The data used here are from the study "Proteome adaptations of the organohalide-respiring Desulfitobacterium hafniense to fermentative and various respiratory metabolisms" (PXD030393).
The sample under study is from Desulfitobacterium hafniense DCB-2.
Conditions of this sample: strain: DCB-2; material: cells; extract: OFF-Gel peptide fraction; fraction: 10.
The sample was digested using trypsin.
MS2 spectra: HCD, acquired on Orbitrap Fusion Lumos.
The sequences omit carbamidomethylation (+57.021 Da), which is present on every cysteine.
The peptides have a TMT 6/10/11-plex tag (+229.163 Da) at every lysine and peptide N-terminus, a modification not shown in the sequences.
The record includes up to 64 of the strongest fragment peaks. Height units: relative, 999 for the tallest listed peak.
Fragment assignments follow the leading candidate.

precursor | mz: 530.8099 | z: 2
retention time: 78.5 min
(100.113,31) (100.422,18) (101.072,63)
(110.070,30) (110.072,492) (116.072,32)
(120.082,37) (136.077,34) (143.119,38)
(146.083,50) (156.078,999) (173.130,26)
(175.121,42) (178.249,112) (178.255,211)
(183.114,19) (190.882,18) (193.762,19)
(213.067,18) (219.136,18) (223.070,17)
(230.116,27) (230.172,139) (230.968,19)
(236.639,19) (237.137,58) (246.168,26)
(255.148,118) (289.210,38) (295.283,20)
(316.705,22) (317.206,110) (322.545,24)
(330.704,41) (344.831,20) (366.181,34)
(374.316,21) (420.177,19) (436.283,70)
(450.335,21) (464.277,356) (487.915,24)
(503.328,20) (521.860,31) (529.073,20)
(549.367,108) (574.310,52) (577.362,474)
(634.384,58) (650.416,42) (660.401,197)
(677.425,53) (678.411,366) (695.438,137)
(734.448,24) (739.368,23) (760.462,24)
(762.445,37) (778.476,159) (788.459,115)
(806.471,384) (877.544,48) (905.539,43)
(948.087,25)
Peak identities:
  156.078 y1
  255.148 y2
  317.206 b1
  464.277 b2
  577.362 b3
  678.411 b4
  806.471 b5
  905.539 b6
  237.137 y2-H2O
  366.181 y3-NH3
  660.401 b4-H2O
  788.459 b5-H2O
  289.210 a1
  436.283 a2
  549.367 a3
  650.416 a4
  778.476 a5
  877.544 a6
  230.116 int(TQ)
  101.072 imm(Q)
  110.072 imm(H)
  120.082 imm(F)
  230.172 intact tag
Shortlist:
  SFLTQVH (prob. 98%)
Formula: C46[13C]4H78N11[15N]O13 | Monoisotopic mass: 1059.5916 Da | Share of listed intensity explained: 75% | Backbone bonds with an ion: 6 of 6 | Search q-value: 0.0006 | Observed mass: 1059.605 Da | Cleavage: one end was not made by the enzyme